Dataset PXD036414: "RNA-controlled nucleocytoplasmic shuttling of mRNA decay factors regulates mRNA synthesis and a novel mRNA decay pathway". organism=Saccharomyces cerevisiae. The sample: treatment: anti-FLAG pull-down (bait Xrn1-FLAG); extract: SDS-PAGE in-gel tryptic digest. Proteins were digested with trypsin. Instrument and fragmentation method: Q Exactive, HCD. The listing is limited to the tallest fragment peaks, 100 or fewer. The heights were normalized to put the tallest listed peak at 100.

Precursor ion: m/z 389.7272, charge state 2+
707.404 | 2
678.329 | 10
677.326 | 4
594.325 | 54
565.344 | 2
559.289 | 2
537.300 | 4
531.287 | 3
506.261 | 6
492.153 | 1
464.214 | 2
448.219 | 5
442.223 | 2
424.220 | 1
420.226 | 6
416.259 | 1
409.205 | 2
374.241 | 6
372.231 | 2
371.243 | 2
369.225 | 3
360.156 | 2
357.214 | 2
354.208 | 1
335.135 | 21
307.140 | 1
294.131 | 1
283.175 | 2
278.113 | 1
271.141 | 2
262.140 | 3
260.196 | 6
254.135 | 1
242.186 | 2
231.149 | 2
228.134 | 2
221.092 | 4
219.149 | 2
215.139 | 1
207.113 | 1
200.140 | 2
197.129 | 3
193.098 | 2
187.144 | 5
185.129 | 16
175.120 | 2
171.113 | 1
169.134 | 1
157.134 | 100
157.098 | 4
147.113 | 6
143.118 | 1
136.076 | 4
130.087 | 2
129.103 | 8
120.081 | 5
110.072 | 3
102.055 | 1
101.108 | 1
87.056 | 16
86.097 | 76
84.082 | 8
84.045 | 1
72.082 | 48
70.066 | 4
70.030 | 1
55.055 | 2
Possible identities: {"AIGYNIK": "99%"}
Elemental formula: C36H59N9O10
Calculated monoisotopic mass: 777.4385 Da
Explained intensity: 71%
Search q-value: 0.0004
Protein: Eukaryotic peptide chain release factor GTP-binding subunit (SUP35, P05453)
Residues: 433-439
Species: Saccharomyces cerevisiae
Peaks accounted for: imm K-NH3 = 84.082, imm L/I = 86.097, imm N = 87.056, imm K = 101.108, y1-H2O = 129.103, y1-NH3 = 130.087, imm Y = 136.076, internal IG-CO = 143.118, y1 = 147.113, a2 = 157.134, internal IG = 171.113, b2 = 185.129, internal GY-CO = 193.098, internal NI-CO = 200.140, internal GY = 221.092, internal NI = 228.134, y2-H2O = 242.186, y2 = 260.196, internal YN = 278.113, internal GYN = 335.135, y6²⁺ = 354.208, y3-NH3 = 357.214, y3 = 374.241, internal IGYN = 448.219, y4 = 537.300, y5 = 594.325, y6 = 707.404
Another precursor seems to contribute: VGNPFDK/2 at m/z 388.70, with b2 = 157.098, y2 = 262.140, b3 = 271.141, y3 = 409.205, y4 = 506.261, y6 = 677.326